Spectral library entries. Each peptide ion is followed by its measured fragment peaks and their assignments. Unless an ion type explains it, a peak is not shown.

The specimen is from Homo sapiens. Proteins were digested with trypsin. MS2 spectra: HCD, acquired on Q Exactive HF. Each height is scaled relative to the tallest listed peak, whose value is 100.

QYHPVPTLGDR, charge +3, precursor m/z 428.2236
110.072|58 <imm. H>
158.092|18 <y1-NH3>
175.119|100 <y1>
347.168|15 <y3>
411.176|13 <b3-H2O>
460.253|17 <y4>
561.298|15 <y5>
658.354|18 <y6>
Probability: 99%